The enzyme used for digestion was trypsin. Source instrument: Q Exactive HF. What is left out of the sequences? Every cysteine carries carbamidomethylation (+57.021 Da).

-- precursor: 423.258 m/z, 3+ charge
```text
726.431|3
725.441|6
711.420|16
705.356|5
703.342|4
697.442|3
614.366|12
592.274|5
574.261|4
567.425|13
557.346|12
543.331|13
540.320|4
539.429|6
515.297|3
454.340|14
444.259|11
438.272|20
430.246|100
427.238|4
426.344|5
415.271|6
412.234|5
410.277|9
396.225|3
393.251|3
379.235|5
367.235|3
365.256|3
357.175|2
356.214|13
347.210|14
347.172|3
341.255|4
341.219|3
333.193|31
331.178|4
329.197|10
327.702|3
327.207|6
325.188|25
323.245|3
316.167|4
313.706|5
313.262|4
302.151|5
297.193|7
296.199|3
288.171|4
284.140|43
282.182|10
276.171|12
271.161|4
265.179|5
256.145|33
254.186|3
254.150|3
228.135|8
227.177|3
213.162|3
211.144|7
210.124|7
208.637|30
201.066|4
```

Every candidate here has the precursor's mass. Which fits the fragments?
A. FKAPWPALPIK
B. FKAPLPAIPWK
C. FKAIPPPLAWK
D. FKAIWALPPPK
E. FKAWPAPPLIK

Answer: B

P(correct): 99%
Peak labels: {"430.25": "y3+", "284.14": "internal PW", "256.15": "internal PW-CO", "333.19": "y2+", "711.42": "y6+", "347.21": "b3+", "356.21": "y6++", "543.33": "y4+", "276.17": "b2+", "557.35": "b5+", "614.37": "y5+", "444.26": "b4+", "282.18": "internal APL", "329.20": "b3-H2O+", "410.28": "internal KAPL", "211.14": "internal PL", "297.19": "internal KAP", "725.44": "b7+", "379.24": "internal APLP", "412.23": "y3-H2O+", "316.17": "y2-NH3+", "427.24": "b4-NH3+", "540.32": "b5-NH3+", "697.44": "a7+", "327.70": "b6++"}